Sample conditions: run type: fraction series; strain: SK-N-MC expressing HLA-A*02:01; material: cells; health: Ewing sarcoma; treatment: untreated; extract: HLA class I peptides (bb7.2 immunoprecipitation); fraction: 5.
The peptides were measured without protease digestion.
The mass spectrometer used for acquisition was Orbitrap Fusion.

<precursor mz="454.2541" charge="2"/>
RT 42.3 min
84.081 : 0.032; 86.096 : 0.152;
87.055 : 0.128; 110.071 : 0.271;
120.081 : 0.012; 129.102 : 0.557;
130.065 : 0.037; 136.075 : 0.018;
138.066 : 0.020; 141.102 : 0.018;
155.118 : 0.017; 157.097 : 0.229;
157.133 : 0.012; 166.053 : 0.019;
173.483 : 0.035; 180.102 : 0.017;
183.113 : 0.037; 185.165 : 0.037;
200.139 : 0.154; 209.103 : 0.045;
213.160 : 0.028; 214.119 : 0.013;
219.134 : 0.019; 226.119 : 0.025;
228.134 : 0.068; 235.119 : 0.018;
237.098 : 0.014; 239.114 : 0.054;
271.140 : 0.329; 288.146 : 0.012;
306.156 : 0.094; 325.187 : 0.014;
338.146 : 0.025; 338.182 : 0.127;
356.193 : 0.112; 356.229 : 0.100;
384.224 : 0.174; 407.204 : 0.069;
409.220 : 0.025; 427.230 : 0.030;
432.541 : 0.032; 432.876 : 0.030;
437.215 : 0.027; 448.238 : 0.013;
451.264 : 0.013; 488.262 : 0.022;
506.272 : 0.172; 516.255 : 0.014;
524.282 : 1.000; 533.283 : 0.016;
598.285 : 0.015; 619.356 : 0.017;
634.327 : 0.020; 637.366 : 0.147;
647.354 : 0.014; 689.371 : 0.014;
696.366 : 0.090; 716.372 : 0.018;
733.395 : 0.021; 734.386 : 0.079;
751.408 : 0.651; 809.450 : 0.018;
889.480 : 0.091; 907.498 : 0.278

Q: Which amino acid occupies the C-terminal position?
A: Valine (V)

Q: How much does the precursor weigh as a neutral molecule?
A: Mass (neutral) 906.494 Da, computed as (m/z − 1.00728) × 2.

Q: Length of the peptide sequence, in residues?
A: It has 9 residues.

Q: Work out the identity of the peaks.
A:
86.096 immonium L/I
87.055 immonium N
110.071 immonium H
129.102 a2+
157.097 b2+
200.139 int(NL-CO)
209.103 int(AH)
214.119 y4++
219.134 y2+
228.134 int(NL)
239.114 int(HT)
271.140 b3+
306.156 int(PAH)
325.187 int(NLP)
338.182 y3-H2O+
356.193 y3+
356.229 a4+
384.224 b4+
407.204 int(PAHT)
409.220 y4-H2O+
427.230 y4+
506.272 y5-H2O+
524.282 y5+
619.356 y6-H2O+
637.366 y6+
689.371 b7+
733.395 y7-H2O+
734.386 y7-NH3+
751.408 y7+
907.498 precursor+

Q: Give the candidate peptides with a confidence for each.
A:
  GVNLPAHTV [0.99]

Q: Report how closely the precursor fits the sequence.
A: Computed m/z 454.2534, giving +1.5 ppm error.